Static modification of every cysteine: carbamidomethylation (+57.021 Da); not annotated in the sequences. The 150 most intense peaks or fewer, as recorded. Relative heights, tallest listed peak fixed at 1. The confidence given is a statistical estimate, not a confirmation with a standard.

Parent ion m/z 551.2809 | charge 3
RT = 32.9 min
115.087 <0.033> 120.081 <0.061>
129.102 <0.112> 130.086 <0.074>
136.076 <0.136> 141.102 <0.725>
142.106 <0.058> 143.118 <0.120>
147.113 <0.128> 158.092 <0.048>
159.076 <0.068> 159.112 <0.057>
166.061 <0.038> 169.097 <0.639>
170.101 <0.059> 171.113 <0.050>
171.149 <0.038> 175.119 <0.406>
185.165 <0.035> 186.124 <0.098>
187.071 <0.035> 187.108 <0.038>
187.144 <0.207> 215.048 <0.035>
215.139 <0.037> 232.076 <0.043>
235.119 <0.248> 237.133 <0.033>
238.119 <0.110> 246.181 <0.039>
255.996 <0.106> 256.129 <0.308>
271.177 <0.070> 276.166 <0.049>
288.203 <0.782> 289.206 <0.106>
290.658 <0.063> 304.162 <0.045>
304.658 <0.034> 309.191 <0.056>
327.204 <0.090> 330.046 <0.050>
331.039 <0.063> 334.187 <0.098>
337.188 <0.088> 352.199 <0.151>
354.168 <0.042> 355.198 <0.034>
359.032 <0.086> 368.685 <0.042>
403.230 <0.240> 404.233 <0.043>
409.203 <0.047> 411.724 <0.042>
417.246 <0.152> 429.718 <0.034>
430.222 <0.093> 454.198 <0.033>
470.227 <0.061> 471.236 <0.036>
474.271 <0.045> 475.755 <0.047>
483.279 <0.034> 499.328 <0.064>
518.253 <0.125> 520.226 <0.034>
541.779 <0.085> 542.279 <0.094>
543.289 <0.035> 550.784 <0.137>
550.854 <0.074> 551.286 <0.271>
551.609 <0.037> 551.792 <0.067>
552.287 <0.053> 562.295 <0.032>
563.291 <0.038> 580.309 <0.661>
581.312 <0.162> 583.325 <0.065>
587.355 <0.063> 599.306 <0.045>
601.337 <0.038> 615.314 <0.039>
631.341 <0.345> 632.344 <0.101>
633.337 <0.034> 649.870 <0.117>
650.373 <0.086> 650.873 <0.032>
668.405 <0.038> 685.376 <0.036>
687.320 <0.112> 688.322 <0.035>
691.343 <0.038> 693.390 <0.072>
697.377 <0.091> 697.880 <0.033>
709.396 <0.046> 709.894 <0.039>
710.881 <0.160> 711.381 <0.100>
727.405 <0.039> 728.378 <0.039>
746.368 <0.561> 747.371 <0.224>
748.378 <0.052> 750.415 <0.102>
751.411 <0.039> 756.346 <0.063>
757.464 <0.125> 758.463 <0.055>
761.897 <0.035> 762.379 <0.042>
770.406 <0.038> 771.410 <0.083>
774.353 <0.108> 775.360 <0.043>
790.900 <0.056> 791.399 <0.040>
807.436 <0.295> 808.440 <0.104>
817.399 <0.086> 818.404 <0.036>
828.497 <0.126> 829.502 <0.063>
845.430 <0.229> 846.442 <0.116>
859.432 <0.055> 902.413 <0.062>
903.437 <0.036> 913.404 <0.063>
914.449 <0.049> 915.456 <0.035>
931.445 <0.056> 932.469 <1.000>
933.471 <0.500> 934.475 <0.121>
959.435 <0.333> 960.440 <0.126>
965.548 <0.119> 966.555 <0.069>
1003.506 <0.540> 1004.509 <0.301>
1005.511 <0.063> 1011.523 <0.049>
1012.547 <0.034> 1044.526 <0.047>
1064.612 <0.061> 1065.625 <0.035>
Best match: ACLRGESAGGIYELR (0.99)
Mods: only the fixed ones | Chemical formula: C69H114N22O23S | Precursor error: +3.7 ppm | Share of listed intensity explained: 27% | Bond coverage: 11 of 14 | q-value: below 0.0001 | Neutral mass: 1650.821 Da | Residues the ladder does not order: L3-E6
Peak labels: 136.08 (Imm-Y), 158.09 (y1-NH3), 175.12 (y1), 232.08 (b2), 271.18 (y2-NH3), 288.20 (y2), 289.21 (y2 isotope), 290.66 (y4++), 417.25 (y3), 430.22 (int(CLR)), 562.30 (y4-H2O), 580.31 (y4), 581.31 (y4 isotope), 687.32 (b6), 688.32 (b6 isotope), 693.39 (y5), 710.88 (y13++), 711.38 (y13++ isotope), 750.42 (y6), 756.35 (b7-H2O), 774.35 (b7), 775.36 (b7 isotope), 790.90 (y14++), 791.40 (y14++ isotope), 807.44 (y7), 808.44 (y7 isotope), 902.41 (b9), 931.45 (a10), 959.44 (b10), 960.44 (b10 isotope)
Further peaks fit a co-eluting peptide: TLHPHVHAGLLADLR [z=3] - 215.14 (b2), 352.20 (b3), 403.23 (y3), 474.27 (y4), 587.36 (y5), 685.38 (b6), 828.50 (y8), 965.55 (y9)

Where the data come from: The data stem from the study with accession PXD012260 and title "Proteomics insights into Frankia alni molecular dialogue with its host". The sample was obtained from Frankia alni ACN14a. Experimental condition: strain: ACN14a. Protein cleavage by trypsin. Analysis was carried out on Q Exactive.